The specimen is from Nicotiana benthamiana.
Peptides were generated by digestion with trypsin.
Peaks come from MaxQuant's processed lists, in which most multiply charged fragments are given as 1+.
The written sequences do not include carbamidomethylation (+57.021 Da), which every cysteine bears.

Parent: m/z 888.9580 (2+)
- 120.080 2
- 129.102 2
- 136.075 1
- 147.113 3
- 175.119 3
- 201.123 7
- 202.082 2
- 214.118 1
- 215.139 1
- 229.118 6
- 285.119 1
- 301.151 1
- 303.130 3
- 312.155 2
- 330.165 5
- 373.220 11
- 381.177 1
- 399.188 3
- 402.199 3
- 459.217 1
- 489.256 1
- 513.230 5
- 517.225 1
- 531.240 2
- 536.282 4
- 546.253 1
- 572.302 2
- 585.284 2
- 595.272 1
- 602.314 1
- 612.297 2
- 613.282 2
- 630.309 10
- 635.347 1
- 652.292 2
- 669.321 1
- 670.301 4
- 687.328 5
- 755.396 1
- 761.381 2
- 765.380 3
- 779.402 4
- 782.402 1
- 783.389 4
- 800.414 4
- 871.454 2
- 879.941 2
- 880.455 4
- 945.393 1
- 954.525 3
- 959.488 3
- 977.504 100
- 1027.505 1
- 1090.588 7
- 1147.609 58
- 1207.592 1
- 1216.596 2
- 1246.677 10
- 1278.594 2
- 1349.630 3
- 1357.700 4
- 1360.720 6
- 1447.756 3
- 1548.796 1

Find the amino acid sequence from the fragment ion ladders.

With m/z 888.9580 and charge 2+, the precursor has a neutral mass of 1775.901 Da.

y ladder as read from the C-terminus, with water plus a proton (19.018) as the base:
y1 175.119: +156.101 = R
y3 373.220: +198.101 = a gap consistent with P + T
y4 536.282: +163.062 = Y
y5 635.347: +99.065 = V
y7 779.402: +144.055 = a gap consistent with G + S
y8 880.455: +101.053 = T
y9 977.504: +97.049 = P
y10 1090.588: +113.084 = L/I
y11 1147.609: +57.021 = G
y12 1246.677: +99.068 = V
y13 1360.720: +114.043 = N
y14 1447.756: +87.036 = S
y15 1548.796: +101.040 = T
Gap between the last y ion and the whole peptide (MH+): 228.11 = a gap consistent with D + L/I, or E + V, or M + P

b ladder as read from the N-terminus, with a proton (1.007) as the base:
b2 229.118: +228.111 = a gap consistent with D + L/I, or E + V, or M + P
b3 330.165: +101.047 = T
b5 531.240: +201.075 = a gap consistent with N + S
b6 630.309: +99.069 = V
b7 687.328: +57.019 = G
b8 800.414: +113.086 = L/I

The steps fix <gap 228.111>TSNVGLPT<gap 144.055>VY<gap 198.101>R, where a mass stands for residues that they leave open. Leu and Ile weigh the same, so both are written L.

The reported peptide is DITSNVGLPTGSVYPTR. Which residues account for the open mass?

228.111 Da is DI, whose residues add up to 228.111.
144.055 Da is GS, whose residues add up to 144.053.
198.101 Da is PT, whose residues add up to 198.100.
Total: 1775.905 Da calculated, 1775.901 Da from the precursor.

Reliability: secure
Peak labels: 175.12 [y1]; 373.22 [y3]; 536.28 [y4]; 635.35 [y5]; 779.40 [y7]; 880.46 [y8]; 977.50 [y9]; 489.26 [y9++]; 1090.59 [y10]; 1147.61 [y11]; 1246.68 [y12]; 1360.72 [y13]; 1447.76 [y14]; 1548.80 [y15]; 229.12 [b2]; 330.17 [b3]; 531.24 [b5]; 630.31 [b6]; 687.33 [b7]; 800.41 [b8]; 959.49 [y9-H2O]; 312.16 [b3-H2O]; 399.19 [b4-H2O]; 513.23 [b5-H2O]; 612.30 [b6-H2O]; 613.28 [b6-NH3]; 669.32 [b7-H2O]; 670.30 [b7-NH3]; 782.40 [b8-H2O]; 783.39 [b8-NH3]; 201.12 [a2]; 602.31 [a6]; 202.08 [SN internal]; 214.12 [NV internal]; 215.14 [IT internal]; 285.12 [TSN-H2O internal]; 301.15 [SNV internal]; 303.13 [TSN internal]; 402.20 [TSNV internal]; 136.08 [immonium Y]